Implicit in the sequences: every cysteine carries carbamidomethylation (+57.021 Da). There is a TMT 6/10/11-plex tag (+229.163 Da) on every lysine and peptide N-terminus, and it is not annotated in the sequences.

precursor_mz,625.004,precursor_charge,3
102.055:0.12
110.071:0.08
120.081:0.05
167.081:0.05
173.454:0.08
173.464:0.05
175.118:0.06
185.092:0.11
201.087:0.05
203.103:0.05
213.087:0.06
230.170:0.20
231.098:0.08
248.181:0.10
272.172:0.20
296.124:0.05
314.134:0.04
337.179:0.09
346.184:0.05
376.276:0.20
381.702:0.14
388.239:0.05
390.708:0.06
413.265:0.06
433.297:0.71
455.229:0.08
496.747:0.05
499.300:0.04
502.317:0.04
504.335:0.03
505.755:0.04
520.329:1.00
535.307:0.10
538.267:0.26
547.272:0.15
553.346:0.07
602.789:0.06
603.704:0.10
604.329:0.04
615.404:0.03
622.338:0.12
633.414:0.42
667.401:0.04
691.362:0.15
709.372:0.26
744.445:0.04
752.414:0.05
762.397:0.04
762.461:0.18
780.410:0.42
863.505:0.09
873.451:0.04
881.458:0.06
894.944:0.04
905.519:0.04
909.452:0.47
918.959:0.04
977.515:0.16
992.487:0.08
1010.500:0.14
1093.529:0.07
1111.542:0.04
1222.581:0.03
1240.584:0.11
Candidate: SAFSSAETTELSGK
ID confidence: near certain, 99%
Other contenders: nothing close
Mods: only the fixed ones; Calculated monoisotopic mass: 1871.9882 Da; Intensity explained: 71%; Protein match: Dehydrogenase/reductase SDR family member 1 (DHRS1, Q96LJ7); Position in protein: 221-234; Order not fixed by the main ion series: S1-A2
Identified fragments:
  102.055 imm(E)
  120.081 imm(F)
  185.092 int. TT-H2O
  201.087 int. AE
  203.103 int. TT
  213.087 int. ET-H2O
  230.170 cleaved tag
  231.098 int. ET
  376.276 y1+
  388.239 b2+
  433.297 y2+
  502.317 y3-H2O+
  520.329 y3+
  535.307 b3+
  604.329 b4-H2O+
  615.404 y4-H2O+
  622.338 b4+
  633.414 y4+
  691.362 b5-H2O+
  709.372 b5+
  744.445 y5-H2O+
  752.414 a6+
  762.397 b6-H2O+
  762.461 y5+
  780.410 b6+
  863.505 y6+
  881.458 a7+
  909.452 b7+
  992.487 b8-H2O+
  1010.500 b8+
  1093.529 b9-H2O+
  1111.542 b9+
  1222.581 b10-H2O+
  1240.584 b10+

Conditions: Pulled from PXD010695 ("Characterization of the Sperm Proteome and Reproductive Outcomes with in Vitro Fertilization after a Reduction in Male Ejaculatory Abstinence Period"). This one is from Homo sapiens. Recorded for this sample: material: sperm from semen; clinical group: normal. The peptides result from digestion with trypsin. MS instrument: Orbitrap Fusion | fragmentation: HCD.